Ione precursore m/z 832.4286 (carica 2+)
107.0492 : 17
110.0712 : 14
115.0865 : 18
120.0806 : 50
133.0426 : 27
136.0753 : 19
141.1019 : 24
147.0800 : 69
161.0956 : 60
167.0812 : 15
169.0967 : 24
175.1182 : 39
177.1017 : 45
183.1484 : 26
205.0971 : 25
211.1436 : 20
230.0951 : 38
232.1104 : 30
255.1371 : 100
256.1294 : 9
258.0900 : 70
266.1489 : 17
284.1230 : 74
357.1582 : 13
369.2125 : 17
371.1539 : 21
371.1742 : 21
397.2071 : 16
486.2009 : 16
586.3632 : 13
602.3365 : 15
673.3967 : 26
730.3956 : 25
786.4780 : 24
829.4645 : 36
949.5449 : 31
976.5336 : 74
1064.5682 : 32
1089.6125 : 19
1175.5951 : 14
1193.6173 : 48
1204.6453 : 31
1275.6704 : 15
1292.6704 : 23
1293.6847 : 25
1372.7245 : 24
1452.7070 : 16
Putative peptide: GFSPADIFVQWLQR [99%]
PTMs: none; Monoisotopic mass: 1662.8518 Da; Cleavages seen: 10 of 13; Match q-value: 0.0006; Observed mass: 1662.843 Da; Order not fixed by the main ion series: G1-F2, W11-Q13
Peak assignments:
120.0806	Imm-F
175.1182	y1
177.1017	a2
205.0971	b2
256.1294	internal SPA
284.1230	internal PAD
371.1539	internal SPAD
371.1742	b4-H2O
397.2071	internal PADI
602.3365	y4
730.3956	y5
829.4645	y6
976.5336	y7
1089.6125	y8
1204.6453	y9
1275.6704	y10
1372.7245	y11
Likely also present: LPC(cam)VEDYLSAILNR (2+, m/z 831.93): b2 211.1436, y5 586.3632, y6 673.3967, y7 786.4780, y8 949.5449, y9 1064.5682, y10 1193.6173, y11 1292.6704, y12 1452.7070

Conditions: Sample origin: Rattus norvegicus. The sample: method: nanoLC-MS/MS, data-dependent acquisition, label-free. Protease: trypsin.